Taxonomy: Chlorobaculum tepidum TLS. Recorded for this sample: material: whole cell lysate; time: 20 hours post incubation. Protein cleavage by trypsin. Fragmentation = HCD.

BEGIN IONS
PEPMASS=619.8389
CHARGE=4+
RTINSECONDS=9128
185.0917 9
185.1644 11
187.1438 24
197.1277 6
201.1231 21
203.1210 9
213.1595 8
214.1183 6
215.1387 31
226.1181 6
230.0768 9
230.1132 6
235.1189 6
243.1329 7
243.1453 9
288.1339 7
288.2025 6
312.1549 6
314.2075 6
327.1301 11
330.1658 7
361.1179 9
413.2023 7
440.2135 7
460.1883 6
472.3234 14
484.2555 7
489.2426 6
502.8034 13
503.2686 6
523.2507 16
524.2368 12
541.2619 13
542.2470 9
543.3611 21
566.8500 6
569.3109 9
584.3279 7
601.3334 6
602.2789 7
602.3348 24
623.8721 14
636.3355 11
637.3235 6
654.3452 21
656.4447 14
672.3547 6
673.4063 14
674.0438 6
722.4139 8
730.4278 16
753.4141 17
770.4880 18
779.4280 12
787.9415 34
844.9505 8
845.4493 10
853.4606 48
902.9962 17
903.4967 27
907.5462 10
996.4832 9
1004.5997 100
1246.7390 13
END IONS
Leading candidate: QTDLTLVMDNVNKPHNLAAIIR
Certainty: confident
Mods: none | Precursor error: -0.1 ppm | Share of listed intensity explained: 80% | Backbone bonds with an ion: 15 of 21 | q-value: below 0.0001 | Organism: Chlorobaculum tepidum | Measured neutral mass: 2475.326 Da
Peaks accounted for:
- 288.2025: y2
- 472.3234: y4
- 543.3611: y5
- 656.4447: y6
- 770.4880: y7
- 907.5462: y8
- 1004.5997: y9
- 502.8034: y9^2+
- 566.8500: y10^2+
- 1246.7390: y11
- 623.8721: y11^2+
- 673.4063: y12^2+
- 730.4278: y13^2+
- 787.9415: y14^2+
- 853.4606: y15^2+
- 569.3109: y15^3+
- 902.9962: y16^2+
- 602.3348: y16^3+
- 230.1132: b2
- 672.3547: b6
- 779.4280: y14-NH3^2+
- 844.9505: y15-NH3^2+
- 327.1301: b3-H2O
- 440.2135: b4-H2O
- 541.2619: b5-H2O
- 542.2470: b5-NH3
- 654.3452: b6-H2O
- 753.4141: b7-H2O
- 185.1644: internal LV-CO
- 187.1438: internal LT-CO
- 197.1277: internal LT-H2O
- 213.1595: internal LV
- 214.1183: internal NV
- 215.1387: internal LT
- 230.0768: internal DN
- 235.1189: internal PH
- 243.1453: internal NK
- 312.1549: internal TDL-H2O
- 314.2075: internal TLV
- 330.1658: internal TDL
- 361.1179: internal MDN
- 460.1883: internal VMDN
- 845.4493: y15-NH3^2+ iso1
- 903.4967: y16^2+ iso1